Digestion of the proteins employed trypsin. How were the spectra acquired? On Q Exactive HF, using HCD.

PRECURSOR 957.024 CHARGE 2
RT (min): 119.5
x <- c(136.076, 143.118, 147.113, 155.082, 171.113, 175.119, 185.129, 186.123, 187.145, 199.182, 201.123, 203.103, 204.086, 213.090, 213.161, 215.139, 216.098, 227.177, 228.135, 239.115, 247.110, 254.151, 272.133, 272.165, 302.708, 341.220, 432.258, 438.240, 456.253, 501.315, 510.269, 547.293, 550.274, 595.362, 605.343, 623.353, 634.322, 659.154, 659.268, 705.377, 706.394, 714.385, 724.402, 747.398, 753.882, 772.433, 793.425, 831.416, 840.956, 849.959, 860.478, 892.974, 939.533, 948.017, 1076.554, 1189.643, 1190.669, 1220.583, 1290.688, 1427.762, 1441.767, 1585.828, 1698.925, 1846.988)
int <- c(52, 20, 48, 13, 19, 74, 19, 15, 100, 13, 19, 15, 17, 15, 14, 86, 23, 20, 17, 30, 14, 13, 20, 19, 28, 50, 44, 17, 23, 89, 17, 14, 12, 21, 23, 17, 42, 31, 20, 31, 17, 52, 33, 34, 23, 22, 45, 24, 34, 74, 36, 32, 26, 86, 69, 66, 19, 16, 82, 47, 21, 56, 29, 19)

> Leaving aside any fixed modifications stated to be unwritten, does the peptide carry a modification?
No, none.

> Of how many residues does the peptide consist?
Length: 17 residues.

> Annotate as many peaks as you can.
{"LG-CO internal": 143.118, "y1+": 147.113, "LG internal": 171.113, "a2+": 187.145, "IL-CO internal": 199.182, "LS internal": 201.123, "b2+": 215.139, "IL internal": 227.177, "TH internal": 239.115, "y3+": 432.258, "y4+": 547.293, "a6+": 595.362, "b6-H2O+": 605.343, "b6+": 623.353, "y5+": 634.322, "y12-H2O++": 705.377, "b7-H2O+": 706.394, "y12++": 714.385, "b7+": 724.402, "y6+": 747.398, "y14++": 793.425, "y15-H2O++": 840.956, "y15++": 849.959, "y7+": 860.478, "precursor-H2O++": 948.017, "y9+": 1076.554, "y10+": 1189.643, "y11+": 1290.688, "y12+": 1427.762, "y14+": 1585.828, "y15+": 1698.925}

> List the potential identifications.
TILGTHTLSEILSDREK, 0.99

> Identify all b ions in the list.
b2, b6 and b7.

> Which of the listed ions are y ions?
y1, y3, y4, y5, y6, y7, y9, y10, y11, y12, y14 and y15.